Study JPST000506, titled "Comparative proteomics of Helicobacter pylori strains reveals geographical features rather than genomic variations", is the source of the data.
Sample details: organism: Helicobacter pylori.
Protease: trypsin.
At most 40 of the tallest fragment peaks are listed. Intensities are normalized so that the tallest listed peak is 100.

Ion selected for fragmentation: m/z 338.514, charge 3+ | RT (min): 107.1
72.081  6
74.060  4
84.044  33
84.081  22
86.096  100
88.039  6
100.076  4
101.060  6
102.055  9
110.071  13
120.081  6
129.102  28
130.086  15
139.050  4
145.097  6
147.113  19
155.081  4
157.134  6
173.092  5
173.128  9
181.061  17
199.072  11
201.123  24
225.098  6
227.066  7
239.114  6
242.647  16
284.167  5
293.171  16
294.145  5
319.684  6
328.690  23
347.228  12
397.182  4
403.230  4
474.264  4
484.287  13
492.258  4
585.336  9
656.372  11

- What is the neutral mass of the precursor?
  First m/z − 1.00728, then × 3: 1012.520 Da.

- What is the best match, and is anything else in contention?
  EDLATHSLK
Reliability: 99%
Alternatives: n/a

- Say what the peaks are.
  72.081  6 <none>
74.060  4 <y1^2>
84.044  33 <imm. E-H2O>
84.081  22 <imm. K-NH3>
86.096  100 <imm. L/I>
88.039  6 <imm. D>
100.076  4 <none>
101.060  6 <none>
102.055  9 <a1>
110.071  13 <imm. H>
120.081  6 <none>
129.102  28 <y1-H2O>
130.086  15 <y1-NH3>
139.050  4 <none>
145.097  6 <int AT-CO>
147.113  19 <y1>
155.081  4 <int AT-H2O>
157.134  6 <none>
173.092  5 <int AT>
173.128  9 <int SL-CO>
181.061  17 <none>
199.072  11 <none>
201.123  24 <int SL>
225.098  6 <int HS>
227.066  7 <b2-H2O>
239.114  6 <int TH>
242.647  16 <y4^2>
284.167  5 <y5-H2O^2>
293.171  16 <y5^2>
294.145  5 <none>
319.684  6 <y6-H2O^2>
328.690  23 <y6^2>
347.228  12 <y3>
397.182  4 <int ATHS>
403.230  4 <none>
474.264  4 <none>
484.287  13 <y4>
492.258  4 <none>
585.336  9 <y5>
656.372  11 <y6>

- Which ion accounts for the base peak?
  Identity of m/z 86.096: imm. L/I - the immonium ion of leucine or isoleucine.

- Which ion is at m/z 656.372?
  m/z 656.372 is due to y6, that is, the last 6 residues (ATHSLK), charge 1+.

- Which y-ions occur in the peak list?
  y1, y3, y4, y5 and y6.

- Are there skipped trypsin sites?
  None were missed.